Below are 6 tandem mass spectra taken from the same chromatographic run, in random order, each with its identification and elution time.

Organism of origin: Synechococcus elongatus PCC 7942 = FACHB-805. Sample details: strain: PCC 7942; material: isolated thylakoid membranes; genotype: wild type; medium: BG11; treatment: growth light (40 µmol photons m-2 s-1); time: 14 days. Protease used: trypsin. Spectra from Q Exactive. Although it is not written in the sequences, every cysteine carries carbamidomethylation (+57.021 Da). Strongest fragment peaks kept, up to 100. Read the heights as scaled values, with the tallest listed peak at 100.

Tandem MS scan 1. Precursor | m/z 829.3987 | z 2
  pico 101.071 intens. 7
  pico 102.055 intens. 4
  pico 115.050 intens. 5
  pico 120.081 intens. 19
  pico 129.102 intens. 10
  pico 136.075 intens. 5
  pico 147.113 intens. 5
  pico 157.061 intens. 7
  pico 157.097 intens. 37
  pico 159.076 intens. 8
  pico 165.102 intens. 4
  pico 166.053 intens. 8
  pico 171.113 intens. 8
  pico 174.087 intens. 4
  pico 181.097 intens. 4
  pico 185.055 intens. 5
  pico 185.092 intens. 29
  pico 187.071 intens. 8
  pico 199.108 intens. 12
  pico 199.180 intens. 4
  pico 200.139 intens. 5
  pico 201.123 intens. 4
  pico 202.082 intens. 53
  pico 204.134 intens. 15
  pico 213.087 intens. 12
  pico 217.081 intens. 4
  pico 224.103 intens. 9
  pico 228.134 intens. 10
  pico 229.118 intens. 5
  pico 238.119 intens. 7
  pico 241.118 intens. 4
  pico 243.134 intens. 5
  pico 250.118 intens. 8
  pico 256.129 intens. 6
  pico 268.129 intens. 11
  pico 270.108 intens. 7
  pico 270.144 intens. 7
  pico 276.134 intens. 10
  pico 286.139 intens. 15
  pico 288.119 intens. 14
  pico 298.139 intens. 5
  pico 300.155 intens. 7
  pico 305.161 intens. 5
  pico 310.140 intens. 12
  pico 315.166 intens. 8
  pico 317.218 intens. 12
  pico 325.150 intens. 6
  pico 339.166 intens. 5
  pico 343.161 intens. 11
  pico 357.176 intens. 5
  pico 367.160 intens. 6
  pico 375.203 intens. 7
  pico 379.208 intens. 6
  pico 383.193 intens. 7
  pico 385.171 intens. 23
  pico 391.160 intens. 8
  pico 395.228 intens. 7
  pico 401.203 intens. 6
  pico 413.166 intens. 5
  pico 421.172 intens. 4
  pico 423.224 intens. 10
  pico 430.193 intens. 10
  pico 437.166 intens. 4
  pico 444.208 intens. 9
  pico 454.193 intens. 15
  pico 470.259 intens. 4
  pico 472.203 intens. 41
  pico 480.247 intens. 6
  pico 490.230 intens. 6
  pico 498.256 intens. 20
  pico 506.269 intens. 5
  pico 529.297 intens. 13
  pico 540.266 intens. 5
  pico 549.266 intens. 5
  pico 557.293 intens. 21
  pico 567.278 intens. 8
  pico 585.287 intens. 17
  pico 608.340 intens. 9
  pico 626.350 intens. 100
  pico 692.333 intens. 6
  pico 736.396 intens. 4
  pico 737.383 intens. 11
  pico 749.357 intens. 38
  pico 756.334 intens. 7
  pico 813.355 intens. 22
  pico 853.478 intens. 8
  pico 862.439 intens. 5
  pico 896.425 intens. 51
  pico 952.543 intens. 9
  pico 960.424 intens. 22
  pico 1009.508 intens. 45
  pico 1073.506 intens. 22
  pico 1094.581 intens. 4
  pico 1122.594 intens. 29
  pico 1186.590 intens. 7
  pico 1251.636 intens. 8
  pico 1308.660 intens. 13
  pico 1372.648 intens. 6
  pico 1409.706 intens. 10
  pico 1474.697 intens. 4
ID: SPTGEIIFGGETM(ox)RF, 99%
Labelled peaks:
- 896.425: y8-CH4SO
- 1009.508: y9-CH4SO
- 472.203: b5
- 749.357: y7-CH4SO
- 157.097: a2
- 185.092: b2
- 1122.594: y10-CH4SO
- 385.171: internal-PTGE
- 960.424: y8
- 813.355: y7
- 1073.506: y9
- 557.293: a6
- 498.256: internal-PTGEI
- 120.081: F immonium
- 585.287: b6
- 286.139: b3
- 454.193: b5-H2O
- 288.119: internal-TGE
- 1308.660: y12-CH4SO
- 268.129: b3-H2O
- 343.161: b4
- 1409.706: y13-CH4SO
- 444.208: a5
- 567.278: b6-H2O
- 1251.636: y11-CH4SO
- 315.166: a4
- 391.160: internal-FGGE
- 270.108: internal-TGE-H2O
- 300.155: internal-GEI
- 238.119: internal-PTG-H2O
- 756.334: y6
- 375.203: internal-IFGG
- 1186.590: y10
- 401.203: internal-TGEI
- 256.129: internal-PTG
- 1372.648: y12
- 325.150: b4-H2O
- 692.333: y6-CH4SO
- 506.269: y4-CH4SO
- 305.161: y2-NH3
- 102.055: E immonium
- 1474.697: b14-H2O
tR = 56.5 min

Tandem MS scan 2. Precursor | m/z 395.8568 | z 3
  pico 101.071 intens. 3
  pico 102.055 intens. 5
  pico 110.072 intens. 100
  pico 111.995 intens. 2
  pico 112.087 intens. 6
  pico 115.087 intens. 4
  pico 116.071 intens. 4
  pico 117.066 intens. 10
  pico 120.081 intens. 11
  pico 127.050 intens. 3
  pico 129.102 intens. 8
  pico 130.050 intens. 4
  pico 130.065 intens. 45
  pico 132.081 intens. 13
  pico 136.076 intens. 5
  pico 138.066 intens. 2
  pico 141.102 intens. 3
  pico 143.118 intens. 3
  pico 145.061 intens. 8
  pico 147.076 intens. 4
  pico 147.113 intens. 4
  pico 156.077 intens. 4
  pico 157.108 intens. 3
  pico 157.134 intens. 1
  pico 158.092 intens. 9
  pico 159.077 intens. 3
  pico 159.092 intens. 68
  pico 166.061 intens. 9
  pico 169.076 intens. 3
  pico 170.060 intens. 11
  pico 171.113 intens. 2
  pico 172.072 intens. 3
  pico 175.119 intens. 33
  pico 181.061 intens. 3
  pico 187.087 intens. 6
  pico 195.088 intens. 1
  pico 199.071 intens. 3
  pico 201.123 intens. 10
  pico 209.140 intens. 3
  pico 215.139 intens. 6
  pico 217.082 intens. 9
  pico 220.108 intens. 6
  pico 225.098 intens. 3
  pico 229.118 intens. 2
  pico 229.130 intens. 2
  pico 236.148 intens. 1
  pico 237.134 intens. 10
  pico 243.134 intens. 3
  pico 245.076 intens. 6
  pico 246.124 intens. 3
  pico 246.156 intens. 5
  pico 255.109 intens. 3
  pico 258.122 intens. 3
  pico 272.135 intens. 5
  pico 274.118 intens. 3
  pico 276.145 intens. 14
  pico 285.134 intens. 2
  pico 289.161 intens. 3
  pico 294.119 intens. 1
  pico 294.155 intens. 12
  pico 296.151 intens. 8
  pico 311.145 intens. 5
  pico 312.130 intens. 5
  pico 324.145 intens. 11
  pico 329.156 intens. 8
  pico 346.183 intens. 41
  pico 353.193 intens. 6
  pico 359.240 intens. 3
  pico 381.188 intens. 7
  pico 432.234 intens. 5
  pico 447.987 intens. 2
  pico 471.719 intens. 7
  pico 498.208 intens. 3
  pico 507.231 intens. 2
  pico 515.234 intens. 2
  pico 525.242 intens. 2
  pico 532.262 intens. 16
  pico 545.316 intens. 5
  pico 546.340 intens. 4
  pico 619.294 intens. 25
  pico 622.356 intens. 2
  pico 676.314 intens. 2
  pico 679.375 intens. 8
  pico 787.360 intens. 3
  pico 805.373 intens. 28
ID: SGVHWSWGNR, 99%
Labelled peaks:
- 110.072: H immonium
- 159.092: W immonium
- 346.183: y3
- 175.119: y1
- 805.373: y6
- 619.294: y5
- 532.262: y4
- 294.155: internal-GVH
- 324.145: internal-HW
- 117.066: a2
- 237.134: internal-VH
- 158.092: y1-NH3
- 329.156: y3-NH3
- 296.151: internal-HW-CO
- 145.061: b2
- 471.719: y7++
- 381.188: b4
- 112.087: R-NH3 immonium
- 353.193: a4
- 272.135: y2-NH3
- 258.122: y4-NH3++
- 289.161: y2
- 246.124: internal-WS-CO
- 172.072: internal-GN
- 127.050: b2-H2O
- 274.118: internal-WS
- 787.360: y6-H2O
- 209.140: internal-VH-CO
- 157.108: y1-H2O
- 515.234: y4-NH3
tR = 39.5 min

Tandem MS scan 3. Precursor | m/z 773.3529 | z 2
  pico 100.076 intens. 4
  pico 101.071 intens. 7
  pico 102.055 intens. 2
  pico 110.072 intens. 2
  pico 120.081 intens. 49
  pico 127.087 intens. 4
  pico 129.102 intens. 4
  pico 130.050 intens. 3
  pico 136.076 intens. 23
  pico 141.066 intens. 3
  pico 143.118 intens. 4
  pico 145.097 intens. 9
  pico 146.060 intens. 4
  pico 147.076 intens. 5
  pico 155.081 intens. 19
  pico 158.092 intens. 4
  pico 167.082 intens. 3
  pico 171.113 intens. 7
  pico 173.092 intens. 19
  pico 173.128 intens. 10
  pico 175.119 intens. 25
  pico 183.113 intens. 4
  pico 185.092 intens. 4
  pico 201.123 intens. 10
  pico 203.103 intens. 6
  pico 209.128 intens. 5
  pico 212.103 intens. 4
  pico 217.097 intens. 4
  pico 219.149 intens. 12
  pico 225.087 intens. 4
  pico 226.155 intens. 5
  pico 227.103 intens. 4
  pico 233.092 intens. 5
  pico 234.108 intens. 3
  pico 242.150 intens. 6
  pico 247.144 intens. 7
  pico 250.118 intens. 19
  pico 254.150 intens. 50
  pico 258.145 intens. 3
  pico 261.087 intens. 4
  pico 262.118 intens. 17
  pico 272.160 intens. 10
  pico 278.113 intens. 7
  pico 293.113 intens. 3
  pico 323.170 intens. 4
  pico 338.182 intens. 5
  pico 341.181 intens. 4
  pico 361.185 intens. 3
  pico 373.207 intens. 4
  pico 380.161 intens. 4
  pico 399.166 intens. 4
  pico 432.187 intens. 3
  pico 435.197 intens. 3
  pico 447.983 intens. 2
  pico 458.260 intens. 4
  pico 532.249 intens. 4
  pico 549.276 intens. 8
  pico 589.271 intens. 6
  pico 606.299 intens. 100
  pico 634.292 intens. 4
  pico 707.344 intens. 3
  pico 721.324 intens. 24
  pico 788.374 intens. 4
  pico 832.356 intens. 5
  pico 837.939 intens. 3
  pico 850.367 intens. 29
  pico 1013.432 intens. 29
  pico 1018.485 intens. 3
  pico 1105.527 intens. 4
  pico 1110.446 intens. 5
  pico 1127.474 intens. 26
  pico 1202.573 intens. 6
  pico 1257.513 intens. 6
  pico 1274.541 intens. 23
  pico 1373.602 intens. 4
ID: ATVFNYEDGPNYR, 99%
Labelled peaks:
- 606.299: y5
- 254.150: b3-H2O
- 120.081: F immonium
- 1013.432: y8
- 850.367: y7
- 1127.474: y9
- 175.119: y1
- 721.324: y6
- 1274.541: y10
- 136.076: Y immonium
- 250.118: internal-NY-CO
- 173.092: b2
- 155.081: b2-H2O
- 262.118: internal-FN
- 219.149: internal-VF-CO
- 173.128: internal-TV-CO
- 201.123: internal-TV
- 272.160: b3
- 145.097: a2
- 549.276: y4
- 247.144: internal-VF
- 278.113: internal-NY
- 589.271: y5-NH3
- 1257.513: y10-NH3
- 1110.446: y9-NH3
- 832.356: y7-H2O
- 338.182: y2
- 158.092: y1-NH3
- 183.113: internal-TV-H2O
- 1373.602: y11
- 212.103: internal-PN
- 532.249: y4-NH3
- 293.113: internal-YE
- 435.197: y3-NH3
- 432.187: internal-GPNY
- 361.185: internal-VFN
- 102.055: E immonium
tR = 43.9 min

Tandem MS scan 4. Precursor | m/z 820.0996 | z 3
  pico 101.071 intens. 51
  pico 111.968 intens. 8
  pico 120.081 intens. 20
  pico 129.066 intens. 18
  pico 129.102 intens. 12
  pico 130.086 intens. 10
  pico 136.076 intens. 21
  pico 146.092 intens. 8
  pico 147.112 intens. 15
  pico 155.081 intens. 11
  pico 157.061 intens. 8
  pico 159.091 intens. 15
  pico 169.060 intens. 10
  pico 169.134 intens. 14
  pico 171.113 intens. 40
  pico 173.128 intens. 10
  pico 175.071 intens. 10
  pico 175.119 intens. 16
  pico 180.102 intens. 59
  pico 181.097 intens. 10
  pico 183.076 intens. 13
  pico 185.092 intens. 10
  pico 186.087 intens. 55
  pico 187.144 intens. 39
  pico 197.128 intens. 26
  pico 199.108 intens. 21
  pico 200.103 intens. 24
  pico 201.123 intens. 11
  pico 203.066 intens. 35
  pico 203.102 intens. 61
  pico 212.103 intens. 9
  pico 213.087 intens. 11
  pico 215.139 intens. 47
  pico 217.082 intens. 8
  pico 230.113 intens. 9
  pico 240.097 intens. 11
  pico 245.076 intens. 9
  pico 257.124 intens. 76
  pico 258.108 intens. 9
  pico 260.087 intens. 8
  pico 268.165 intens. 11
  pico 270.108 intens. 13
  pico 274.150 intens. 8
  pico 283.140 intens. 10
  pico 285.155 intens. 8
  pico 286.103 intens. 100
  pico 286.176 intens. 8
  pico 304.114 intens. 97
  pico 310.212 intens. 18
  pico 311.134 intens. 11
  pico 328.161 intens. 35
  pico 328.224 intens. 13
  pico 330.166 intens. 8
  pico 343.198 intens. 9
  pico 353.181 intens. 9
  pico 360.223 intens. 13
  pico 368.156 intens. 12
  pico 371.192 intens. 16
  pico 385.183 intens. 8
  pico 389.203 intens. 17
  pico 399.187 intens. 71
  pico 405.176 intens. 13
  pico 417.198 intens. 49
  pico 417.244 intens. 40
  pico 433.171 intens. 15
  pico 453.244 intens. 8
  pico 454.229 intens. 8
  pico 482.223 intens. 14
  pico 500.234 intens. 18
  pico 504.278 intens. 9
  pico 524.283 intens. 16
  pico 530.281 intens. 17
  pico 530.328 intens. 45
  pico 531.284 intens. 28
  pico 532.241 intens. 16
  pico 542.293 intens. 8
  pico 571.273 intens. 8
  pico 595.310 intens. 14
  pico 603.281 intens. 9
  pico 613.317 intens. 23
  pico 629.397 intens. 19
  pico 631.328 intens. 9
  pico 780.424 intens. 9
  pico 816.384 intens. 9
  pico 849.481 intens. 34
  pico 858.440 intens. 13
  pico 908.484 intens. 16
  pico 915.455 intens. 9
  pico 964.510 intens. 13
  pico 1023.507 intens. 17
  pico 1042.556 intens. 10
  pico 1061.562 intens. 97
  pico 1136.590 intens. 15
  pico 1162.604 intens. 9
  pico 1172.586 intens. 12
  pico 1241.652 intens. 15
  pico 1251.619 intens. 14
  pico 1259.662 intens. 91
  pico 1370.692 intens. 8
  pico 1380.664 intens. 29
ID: SDTIITLAGQAQPTPDGYVLGNVK, 99%
Labelled peaks:
- 286.103: b3-H2O
- 1061.562: y10
- 304.114: b3
- 1259.662: y12
- 257.124: internal-AGQ
- 399.187: b4-H2O
- 186.087: internal-GQ
- 101.071: Q immonium
- 417.198: b4
- 215.139: internal-TI
- 530.328: y5
- 171.113: internal-LG
- 417.244: y4
- 187.144: internal-TI-CO
- 203.066: b2
- 328.161: internal-QAQ
- 849.481: y8
- 531.284: y10++
- 197.128: internal-TI-H2O
- 200.103: internal-QA
- 613.317: b6-H2O
- 199.108: internal-PT
- 136.076: Y immonium
- 629.397: y6
- 129.066: internal-AG
- 310.212: internal-TII-H2O
- 530.281: b5
- 389.203: a4
- 532.241: internal-PDGYV
- 433.171: internal-PDGY
- 147.112: y1
- 1241.652: y12-H2O
- 964.510: y9
- 328.224: internal-TII
- 270.108: internal-PDG
- 360.223: y3
- 129.102: y1-H2O
- 213.087: internal-PD
- 268.165: internal-TLA-H2O
- 185.092: internal-PD-CO
- 181.097: internal-PT-H2O
- 175.071: a2
- 130.086: y1-NH3
- 1162.604: y11
- 631.328: b6
- 343.198: y3-NH3
- 286.176: internal-TLA
- 217.082: internal-DT
- 330.166: internal-DTI
- 385.183: internal-GQAQ
- 1370.692: y13-NH3
- 285.155: internal-LGN
tR = 62.7 min

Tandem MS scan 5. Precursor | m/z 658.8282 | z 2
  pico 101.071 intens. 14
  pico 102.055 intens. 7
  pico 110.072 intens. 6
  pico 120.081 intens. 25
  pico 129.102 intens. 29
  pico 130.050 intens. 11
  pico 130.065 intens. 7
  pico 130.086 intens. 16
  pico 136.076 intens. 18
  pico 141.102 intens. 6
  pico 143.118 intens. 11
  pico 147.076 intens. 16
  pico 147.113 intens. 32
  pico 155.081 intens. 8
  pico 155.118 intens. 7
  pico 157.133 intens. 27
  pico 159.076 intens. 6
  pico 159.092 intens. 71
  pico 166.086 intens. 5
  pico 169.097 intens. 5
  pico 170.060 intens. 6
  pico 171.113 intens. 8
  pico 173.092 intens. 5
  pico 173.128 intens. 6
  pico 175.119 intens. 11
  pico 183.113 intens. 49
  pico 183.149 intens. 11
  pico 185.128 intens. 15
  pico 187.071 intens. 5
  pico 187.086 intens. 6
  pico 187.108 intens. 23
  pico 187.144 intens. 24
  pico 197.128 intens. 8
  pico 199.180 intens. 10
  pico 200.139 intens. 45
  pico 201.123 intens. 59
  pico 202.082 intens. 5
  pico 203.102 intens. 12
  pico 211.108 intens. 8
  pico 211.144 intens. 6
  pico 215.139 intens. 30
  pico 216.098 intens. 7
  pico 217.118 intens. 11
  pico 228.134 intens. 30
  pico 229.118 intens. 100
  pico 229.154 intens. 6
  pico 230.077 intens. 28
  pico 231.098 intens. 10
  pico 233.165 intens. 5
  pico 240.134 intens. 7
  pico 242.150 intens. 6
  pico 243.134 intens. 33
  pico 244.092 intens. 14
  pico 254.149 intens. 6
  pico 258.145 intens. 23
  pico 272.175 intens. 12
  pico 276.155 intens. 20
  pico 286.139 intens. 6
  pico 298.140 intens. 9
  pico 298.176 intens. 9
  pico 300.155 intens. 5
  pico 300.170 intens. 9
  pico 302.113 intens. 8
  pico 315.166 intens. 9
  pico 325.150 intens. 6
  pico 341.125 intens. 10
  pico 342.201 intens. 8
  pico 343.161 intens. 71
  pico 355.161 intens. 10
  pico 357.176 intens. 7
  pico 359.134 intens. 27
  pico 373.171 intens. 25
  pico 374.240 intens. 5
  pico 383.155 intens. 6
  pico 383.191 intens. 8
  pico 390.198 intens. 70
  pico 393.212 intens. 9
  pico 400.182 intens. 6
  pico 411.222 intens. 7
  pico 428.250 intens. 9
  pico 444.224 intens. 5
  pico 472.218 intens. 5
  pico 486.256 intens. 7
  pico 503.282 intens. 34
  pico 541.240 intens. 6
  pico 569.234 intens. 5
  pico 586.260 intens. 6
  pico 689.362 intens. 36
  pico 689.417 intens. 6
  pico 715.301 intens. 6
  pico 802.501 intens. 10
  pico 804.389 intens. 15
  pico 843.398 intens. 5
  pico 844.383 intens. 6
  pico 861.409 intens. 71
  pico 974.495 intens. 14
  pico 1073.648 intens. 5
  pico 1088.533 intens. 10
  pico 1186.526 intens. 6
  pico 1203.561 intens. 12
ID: LDNLGDWLNEK, 99%
Labelled peaks:
- 229.118: b2
- 861.409: y7
- 343.161: b3
- 159.092: W immonium
- 390.198: y3
- 201.123: a2
- 200.139: internal-NL-CO
- 689.362: y5
- 503.282: y4
- 147.113: y1
- 228.134: internal-NL
- 129.102: y1-H2O
- 230.077: internal-DN
- 359.134: internal-GDW
- 373.171: y3-NH3
- 258.145: y2-H2O
- 276.155: y2
- 130.086: y1-NH3
- 804.389: y6
- 244.092: internal-NE
- 974.495: y8
- 272.175: internal-WL-CO
- 1203.561: y10
- 143.118: internal-LG-CO
- 1088.533: y9
- 300.170: internal-WL
- 315.166: a3
- 171.113: internal-LG
- 302.113: internal-DW
- 211.108: b2-H2O
- 216.098: internal-NE-CO
- 102.055: E immonium
- 357.176: internal-LNE
- 486.256: y4-NH3
- 325.150: b3-H2O
- 286.139: internal-LGD
- 844.383: y7-NH3
- 1186.526: y10-NH3
- 400.182: internal-DNLG
- 472.218: internal-LGDW
- 202.082: internal-DN-CO
- 843.398: y7-H2O
tR = 57.9 min

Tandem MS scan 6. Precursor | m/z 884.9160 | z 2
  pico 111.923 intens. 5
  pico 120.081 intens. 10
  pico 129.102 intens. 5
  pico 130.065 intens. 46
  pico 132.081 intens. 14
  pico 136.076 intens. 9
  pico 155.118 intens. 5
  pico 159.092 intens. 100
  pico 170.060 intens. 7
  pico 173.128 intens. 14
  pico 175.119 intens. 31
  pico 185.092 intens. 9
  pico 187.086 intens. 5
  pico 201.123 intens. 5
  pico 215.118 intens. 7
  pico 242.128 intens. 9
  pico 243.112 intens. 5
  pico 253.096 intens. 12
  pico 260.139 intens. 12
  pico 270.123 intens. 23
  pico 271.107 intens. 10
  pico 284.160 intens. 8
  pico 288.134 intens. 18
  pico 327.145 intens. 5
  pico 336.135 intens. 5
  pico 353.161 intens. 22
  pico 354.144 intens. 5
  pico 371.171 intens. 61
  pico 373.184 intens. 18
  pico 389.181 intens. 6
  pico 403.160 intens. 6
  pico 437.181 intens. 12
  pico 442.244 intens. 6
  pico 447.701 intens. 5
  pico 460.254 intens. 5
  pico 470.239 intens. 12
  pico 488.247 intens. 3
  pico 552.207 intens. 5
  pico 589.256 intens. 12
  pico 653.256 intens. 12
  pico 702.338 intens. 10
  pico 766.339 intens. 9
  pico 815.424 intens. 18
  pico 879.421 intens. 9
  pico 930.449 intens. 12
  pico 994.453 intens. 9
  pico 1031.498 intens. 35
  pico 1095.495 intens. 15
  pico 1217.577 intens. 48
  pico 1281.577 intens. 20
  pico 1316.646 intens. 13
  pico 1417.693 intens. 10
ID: WTTVWTDLLTDM(ox)DR, 99%
Labelled peaks:
- 159.092: W immonium
- 371.171: b3-H2O
- 1217.577: y10-CH4SO
- 1031.498: y9-CH4SO
- 175.119: y1
- 270.123: b2-H2O
- 1281.577: y10
- 815.424: y7-CH4SO
- 288.134: b2
- 373.184: y3-CH4SO
- 1095.495: y9
- 173.128: internal-TV-CO
- 1316.646: y11-CH4SO
- 260.139: a2
- 653.256: y5
- 470.239: b4-H2O
- 930.449: y8-CH4SO
- 589.256: y5-CH4SO
- 437.181: y3
- 1417.693: y12-CH4SO
- 702.338: y6-CH4SO
- 994.453: y8
- 879.421: y7
- 766.339: y6
- 389.181: b3
- 403.160: internal-WTD
- 552.207: y4
- 201.123: internal-TV
- 460.254: a4
- 488.247: b4
tR = 71.8 min